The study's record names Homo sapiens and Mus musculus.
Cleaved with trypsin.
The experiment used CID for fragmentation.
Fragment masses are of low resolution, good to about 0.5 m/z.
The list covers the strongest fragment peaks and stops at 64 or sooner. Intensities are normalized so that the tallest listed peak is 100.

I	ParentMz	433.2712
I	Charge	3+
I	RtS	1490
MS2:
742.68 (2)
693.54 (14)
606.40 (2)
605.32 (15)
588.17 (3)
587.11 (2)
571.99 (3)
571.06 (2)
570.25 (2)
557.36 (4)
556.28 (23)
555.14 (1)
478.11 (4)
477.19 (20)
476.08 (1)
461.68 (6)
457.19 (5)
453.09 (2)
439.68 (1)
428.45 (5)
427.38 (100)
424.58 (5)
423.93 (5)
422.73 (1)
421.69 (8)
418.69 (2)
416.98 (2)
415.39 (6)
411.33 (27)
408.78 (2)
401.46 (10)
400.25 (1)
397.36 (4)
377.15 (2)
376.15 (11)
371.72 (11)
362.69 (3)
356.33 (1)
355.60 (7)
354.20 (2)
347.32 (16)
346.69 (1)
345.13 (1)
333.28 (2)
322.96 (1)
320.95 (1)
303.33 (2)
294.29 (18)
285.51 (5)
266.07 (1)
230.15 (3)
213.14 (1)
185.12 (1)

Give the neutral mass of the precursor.
Evaluating 3 × (m/z − 1.00728) gives 1296.792 Da.

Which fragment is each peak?
ion	m/z
b4++	347.32
y4++	371.72
y1+	376.15
y1+ isotope	377.15
b5++	411.33
parent-H2O+++	427.38
b2+	457.19
b6++	461.68
y2+	477.19
y2+ isotope	478.11
b3+	556.28
b3+ isotope	557.36
y3+	605.32
y3+ isotope	606.40

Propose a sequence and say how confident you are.
[TMT6plex]-NIVHQTK[TMT6plex]
Probability: 99%

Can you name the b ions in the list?
b2, b3, b4, b5 and b6.

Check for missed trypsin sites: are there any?
No site was missed.